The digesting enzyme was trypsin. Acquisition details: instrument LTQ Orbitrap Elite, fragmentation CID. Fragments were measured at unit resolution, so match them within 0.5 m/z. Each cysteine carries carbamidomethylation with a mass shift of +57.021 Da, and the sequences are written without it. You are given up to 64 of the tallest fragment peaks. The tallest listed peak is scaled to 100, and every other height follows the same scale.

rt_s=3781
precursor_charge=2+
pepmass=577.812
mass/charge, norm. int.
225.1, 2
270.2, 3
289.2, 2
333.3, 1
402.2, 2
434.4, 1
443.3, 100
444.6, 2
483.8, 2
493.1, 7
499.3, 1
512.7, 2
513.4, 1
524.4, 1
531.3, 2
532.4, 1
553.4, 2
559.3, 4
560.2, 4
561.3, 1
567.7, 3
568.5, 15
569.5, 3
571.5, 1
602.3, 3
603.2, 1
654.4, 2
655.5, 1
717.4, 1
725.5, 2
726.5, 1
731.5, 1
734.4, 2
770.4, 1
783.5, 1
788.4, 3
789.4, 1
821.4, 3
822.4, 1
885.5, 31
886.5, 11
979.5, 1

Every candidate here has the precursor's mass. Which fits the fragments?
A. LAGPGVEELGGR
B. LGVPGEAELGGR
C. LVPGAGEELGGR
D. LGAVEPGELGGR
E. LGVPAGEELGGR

B, that is, LGVPGEAELGGR. b and y ions matched to peaks: 3 for A, 11 for B, 5 for C, 5 for D and 9 for E.

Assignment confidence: 99%
Interpreted peaks:
443.3: y9++
885.5: y9+
568.5: precursor-H2O++
886.5: y9+ 13C
788.4: y8+
602.3: y6+
270.2: b3+
402.2: y4+
483.8: y10-H2O++
789.4: y8+ 13C
603.2: y6+ 13C